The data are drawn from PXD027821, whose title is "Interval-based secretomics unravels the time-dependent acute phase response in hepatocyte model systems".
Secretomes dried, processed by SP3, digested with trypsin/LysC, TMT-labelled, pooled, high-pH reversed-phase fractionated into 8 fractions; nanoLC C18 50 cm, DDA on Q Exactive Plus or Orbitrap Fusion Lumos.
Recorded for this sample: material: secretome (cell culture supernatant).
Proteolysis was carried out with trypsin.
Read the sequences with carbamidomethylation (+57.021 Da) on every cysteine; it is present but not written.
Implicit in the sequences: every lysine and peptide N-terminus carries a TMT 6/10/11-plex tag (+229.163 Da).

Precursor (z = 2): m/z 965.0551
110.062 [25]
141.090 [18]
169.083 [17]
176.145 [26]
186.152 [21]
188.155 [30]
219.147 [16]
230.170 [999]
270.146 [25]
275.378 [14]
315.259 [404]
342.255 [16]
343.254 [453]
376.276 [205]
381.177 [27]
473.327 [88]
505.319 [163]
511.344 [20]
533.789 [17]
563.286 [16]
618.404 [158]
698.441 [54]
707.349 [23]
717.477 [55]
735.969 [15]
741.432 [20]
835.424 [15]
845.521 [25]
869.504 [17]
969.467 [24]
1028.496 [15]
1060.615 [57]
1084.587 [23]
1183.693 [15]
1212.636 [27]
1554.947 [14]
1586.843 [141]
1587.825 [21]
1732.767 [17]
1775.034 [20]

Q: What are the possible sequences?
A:
#1 IPATEQTNQVIEK [99%]

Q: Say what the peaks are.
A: 230.170 intact tag, 270.146 internal PAT, 315.259 a1, 343.254 b1, 376.276 y1, 505.319 y2, 511.344 b3, 618.404 y3, 717.477 y4, 741.432 b5, 845.521 y5, 869.504 b6, 1060.615 y7, 1084.587 b8, 1212.636 b9, 1586.843 y12

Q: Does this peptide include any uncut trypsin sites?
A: None present.